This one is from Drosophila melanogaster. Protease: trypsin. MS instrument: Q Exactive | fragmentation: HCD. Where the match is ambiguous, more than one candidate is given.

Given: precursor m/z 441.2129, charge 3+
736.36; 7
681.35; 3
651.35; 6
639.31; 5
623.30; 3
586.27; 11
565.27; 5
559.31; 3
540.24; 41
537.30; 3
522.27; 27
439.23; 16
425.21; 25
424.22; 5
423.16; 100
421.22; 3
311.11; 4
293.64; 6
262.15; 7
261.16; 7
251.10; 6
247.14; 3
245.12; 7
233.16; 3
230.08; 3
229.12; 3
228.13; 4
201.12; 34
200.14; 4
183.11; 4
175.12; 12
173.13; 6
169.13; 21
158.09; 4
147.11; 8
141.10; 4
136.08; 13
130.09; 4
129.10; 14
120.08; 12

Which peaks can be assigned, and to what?
Imm-F = 120.08; Imm-Y = 136.08; y1-17 = 158.09; y1 = 175.12; y2-17 = 245.12; y2 = 262.15; b4^2+ = 293.64; b3-18 = 421.22; y3 = 425.21; b3 = 439.23; b4-64 = 522.27; y4 = 540.24; b4 = 586.27; y5 = 639.31; y6 = 736.36

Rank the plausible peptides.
{"KFYM(ox)PVDYSR": "99%"}

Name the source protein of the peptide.
Larval serum protein 1 alpha chain (Lsp1alpha, P11995), residues 294 to 303.